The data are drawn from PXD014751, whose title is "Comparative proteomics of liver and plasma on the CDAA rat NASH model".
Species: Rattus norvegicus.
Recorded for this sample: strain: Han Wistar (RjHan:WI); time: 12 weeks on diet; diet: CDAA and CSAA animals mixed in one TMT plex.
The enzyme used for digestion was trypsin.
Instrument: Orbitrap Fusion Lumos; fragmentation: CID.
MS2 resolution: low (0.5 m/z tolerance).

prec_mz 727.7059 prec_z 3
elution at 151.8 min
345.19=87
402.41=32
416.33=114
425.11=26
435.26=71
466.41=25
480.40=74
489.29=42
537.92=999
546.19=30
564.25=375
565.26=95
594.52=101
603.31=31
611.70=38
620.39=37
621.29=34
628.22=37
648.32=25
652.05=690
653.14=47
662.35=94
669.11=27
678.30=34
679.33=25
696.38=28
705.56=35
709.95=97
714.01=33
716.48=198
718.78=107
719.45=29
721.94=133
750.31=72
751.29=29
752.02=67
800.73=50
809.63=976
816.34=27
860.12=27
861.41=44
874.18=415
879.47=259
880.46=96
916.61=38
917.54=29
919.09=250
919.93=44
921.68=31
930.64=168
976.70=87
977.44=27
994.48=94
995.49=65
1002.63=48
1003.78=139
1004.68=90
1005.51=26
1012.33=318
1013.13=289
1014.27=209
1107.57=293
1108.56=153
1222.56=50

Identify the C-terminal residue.
Arginine (R)

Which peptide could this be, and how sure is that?
[TMT6plex]-DK[TMT6plex]EQDLDEADELFR
Probability: 99%

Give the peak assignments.
b1 at 345.19; b3 2+ at 416.33; y3 at 435.26; b4 2+ at 480.40; b5 2+ at 537.92; y4 at 564.25; y4 isotope at 565.26; b6 2+ at 594.52; b7 2+ at 652.05; y5-NH3 at 662.35; b8 2+ at 716.48; precursor-H2O 3+ at 721.94; y6 at 750.31; y6 isotope at 751.29; b9 2+ at 752.02; b10 2+ at 809.63; b11 2+ at 874.18; y7 at 879.47; y7 isotope at 880.46; y13 2+ at 919.09; b12 2+ at 930.64; y8 at 994.48; y8 isotope at 995.49; b13 2+ at 1003.78; y9 at 1107.57; y9 isotope at 1108.56; y10 at 1222.56

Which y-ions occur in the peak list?
y3, y4, y6, y7, y8, y9, y10 and y13.

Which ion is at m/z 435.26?
Ion y3 is the peak at m/z 435.26: the last 3 residues (LFR), charge 1+.

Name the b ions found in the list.
b1, b3, b4, b5, b6, b7, b8, b9, b10, b11, b12 and b13.